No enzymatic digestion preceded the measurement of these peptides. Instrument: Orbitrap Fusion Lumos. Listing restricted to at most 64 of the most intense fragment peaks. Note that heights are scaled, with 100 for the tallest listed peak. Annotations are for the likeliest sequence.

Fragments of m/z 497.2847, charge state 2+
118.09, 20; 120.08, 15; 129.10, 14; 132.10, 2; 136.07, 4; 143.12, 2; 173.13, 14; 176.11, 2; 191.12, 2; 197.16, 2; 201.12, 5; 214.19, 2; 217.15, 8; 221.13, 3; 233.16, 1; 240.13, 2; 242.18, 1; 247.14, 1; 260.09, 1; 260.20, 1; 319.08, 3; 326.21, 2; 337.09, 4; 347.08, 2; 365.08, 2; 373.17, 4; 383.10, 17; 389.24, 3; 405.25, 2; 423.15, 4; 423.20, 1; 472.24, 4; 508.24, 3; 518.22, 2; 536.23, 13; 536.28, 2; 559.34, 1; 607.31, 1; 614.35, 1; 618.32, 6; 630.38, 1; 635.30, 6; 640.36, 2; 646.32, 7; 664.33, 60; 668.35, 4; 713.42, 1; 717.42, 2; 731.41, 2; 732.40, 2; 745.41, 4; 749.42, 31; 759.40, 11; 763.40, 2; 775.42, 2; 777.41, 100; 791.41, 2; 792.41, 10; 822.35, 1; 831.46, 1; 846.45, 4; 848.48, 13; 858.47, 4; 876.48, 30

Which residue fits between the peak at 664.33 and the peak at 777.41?
Spacing 113.08 -> leucine or isoleucine (L/I), residue mass 113.08.

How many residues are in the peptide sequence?
It has 9 residues.

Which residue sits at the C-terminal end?
Valine (V).

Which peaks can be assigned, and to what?
- b7, 777.41
- b6, 664.33
- a7, 749.42
- b8, 876.48
- y1, 118.09
- a8, 848.48
- b7-H2O, 759.40
- y2, 217.15
- b6-H2O, 646.32
- SGDL internal, 373.17
- YSGD internal, 423.15
- b8-H2O, 858.47
- immonium Y, 136.07
- b3, 405.25
- a2, 214.19
- b2, 242.18
- SGD internal, 260.09

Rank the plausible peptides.
KIYSGDLVV
Conf.: 0.99
Alternative assignments: nothing close

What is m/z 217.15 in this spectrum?
m/z 217.15 represents y2, namely the last 2 residues (VV), charge 1+.

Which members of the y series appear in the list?
y1 and y2.

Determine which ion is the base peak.
The peak at m/z 777.41 is assigned to b7, which represents the first 7 residues (KIYSGDL), charge 1+.

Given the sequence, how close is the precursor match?
Calculated m/z: 497.2844; error: +0.6 ppm.